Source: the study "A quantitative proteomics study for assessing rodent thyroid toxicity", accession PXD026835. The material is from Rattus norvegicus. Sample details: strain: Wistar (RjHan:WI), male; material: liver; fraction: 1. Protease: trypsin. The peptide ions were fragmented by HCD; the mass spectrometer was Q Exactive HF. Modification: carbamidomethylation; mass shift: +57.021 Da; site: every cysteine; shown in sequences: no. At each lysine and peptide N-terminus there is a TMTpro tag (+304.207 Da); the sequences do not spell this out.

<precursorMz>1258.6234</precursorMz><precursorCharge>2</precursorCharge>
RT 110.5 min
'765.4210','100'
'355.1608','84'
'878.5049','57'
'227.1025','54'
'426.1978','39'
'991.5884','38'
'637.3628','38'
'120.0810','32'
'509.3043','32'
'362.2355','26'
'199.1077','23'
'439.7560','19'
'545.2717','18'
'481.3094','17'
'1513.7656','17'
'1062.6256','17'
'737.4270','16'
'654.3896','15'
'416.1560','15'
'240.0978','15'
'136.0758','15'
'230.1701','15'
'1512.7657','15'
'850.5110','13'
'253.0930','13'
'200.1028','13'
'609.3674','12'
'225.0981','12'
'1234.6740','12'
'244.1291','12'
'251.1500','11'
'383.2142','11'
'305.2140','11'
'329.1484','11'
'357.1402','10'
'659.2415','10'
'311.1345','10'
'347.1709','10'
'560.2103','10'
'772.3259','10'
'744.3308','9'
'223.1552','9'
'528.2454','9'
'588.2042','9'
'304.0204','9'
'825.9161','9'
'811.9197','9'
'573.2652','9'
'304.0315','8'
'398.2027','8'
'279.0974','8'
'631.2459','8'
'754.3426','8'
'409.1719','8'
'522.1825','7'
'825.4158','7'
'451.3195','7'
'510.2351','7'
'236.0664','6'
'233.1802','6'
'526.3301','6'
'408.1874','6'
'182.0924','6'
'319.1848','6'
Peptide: GFQQILAGDYDHLPEQAFY, 99%
Formula: C111[13C]7H167N25[15N]2O34 | Intensity explained: 75% | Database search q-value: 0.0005 | Neutral mass: 2515.232 Da | Specificity: one end was not made by the enzyme | Order taken from the database: G8-D9, Y10-D11, P14-E15, Q16-A17, F18-Y19
Assignments: 329.1484 [y2], 528.2454 [y4], 754.3426 [y6], 362.2355 [b1], 509.3043 [b2], 637.3628 [b3], 765.4210 [b4], 878.5049 [b5], 991.5884 [b6], 1062.6256 [b7], 1234.6740 [b9], 1512.7657 [b11], 825.4158 [b12^2+], 510.2351 [y4-H2O], 481.3094 [a2], 609.3674 [a3], 737.4270 [a4], 850.5110 [a5], 199.1077 [int(PE-CO)], 200.1028 [int(QA)], 223.1552 [int(HL-CO)], 225.0981 [int(DH-CO)], 227.1025 [int(PE)], 251.1500 [int(HL)], 253.0930 [int(DH)], 279.0974 [int(DY)], 347.1709 [int(QAF)], 355.1608 [int(PEQ)], 416.1560 [int(YDH)], 426.1978 [int(PEQA)], 573.2652 [int(PEQAF)], 120.0810 [immonium F], 136.0758 [immonium Y], 305.2140 [cleaved tag], 825.9161 [b12^2+ isotope], 1513.7656 [b11 isotope]